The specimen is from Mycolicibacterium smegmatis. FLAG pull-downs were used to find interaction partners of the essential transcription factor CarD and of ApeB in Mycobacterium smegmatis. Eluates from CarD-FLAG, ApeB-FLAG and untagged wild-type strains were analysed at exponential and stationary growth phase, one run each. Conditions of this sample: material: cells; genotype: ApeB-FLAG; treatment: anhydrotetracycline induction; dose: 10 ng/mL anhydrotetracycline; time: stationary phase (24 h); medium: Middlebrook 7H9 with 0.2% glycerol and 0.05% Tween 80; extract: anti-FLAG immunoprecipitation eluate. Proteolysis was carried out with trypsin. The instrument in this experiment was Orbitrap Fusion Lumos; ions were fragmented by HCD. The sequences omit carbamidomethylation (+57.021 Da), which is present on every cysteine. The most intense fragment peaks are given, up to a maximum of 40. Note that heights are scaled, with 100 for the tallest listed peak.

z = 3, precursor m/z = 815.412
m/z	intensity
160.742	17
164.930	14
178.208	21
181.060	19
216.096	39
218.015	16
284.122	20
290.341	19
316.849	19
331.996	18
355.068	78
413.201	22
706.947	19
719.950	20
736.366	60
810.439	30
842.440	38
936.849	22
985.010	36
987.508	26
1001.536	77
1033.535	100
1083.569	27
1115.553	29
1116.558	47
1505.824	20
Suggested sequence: SQYPDAVVLPGATSLPPASDM(+15.99)RR (60%); else something else (40%)
Measured neutral mass: 2443.214 Da
Annotation: 736.366 [y14^2+]; 842.440 [y16^2+ +VL]; 985.010 [y19^2+ +DAV]; 1033.535 [y20^2+ +P]; 216.096 [b2 +SQ]; 810.439 [y16-CH4SO^2+]; 1001.536 [y20-CH4SO^2+]; 284.122 [internal PDA]